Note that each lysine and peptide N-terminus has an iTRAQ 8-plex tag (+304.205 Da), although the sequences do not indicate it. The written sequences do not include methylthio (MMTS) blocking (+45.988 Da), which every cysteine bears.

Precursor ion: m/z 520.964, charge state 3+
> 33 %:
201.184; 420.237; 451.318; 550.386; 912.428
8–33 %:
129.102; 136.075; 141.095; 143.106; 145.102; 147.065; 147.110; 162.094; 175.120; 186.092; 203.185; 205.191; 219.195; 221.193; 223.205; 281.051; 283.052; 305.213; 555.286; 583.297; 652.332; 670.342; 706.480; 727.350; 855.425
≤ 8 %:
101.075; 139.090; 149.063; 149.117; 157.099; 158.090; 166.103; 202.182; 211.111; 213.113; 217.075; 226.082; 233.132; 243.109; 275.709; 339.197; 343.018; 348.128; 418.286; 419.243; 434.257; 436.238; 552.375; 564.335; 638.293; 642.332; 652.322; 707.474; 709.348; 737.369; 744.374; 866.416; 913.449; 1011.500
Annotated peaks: y1 +K (451.318); y2 +V (550.386); y4 +GV (706.480); b1 +D (420.237); b2 +Y (583.297); b3 +S (670.342); b4 +G (727.350); b5 +Q (855.425); b6 +G (912.428); b7 +V (1011.500); b3-H2O (652.322); b4-H2O (709.348); a3 (642.332); int. GQG (243.109); imm(Y) (136.075); whole tag (305.213)
What it could be:
1) DYSGQGVVK (confidence 0.99)
Mods: only the fixed ones; Formula: C55[13C]14H113N17[15N]2O21; Intensity explained: 52%; Backbone bonds with an ion: 8 of 8; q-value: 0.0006; Protein: WD repeat-containing protein 1 (WDR1, O75083); Residues: 397-405; Species: Homo sapiens; Observed mass: 1559.870 Da; Order taken from the database: none

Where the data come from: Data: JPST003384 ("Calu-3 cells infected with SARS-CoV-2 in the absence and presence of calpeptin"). The sample originates from Homo sapiens. The study examines how the proteome of the human lung adenocarcinoma cell line Calu-3 changes on SARS-CoV-2 infection. Infection was done with and without calpeptin, a cysteine protease inhibitor that acts on the viral protease Mpro and on host cathepsin L and calpain. Each sample was fractionated, apparently by cation exchange, and the fractions were analysed by LC-MS/MS. Sample details: strain: Calu-3; material: cells. The protease used was trypsin. These spectra were measured on TripleTOF 5600.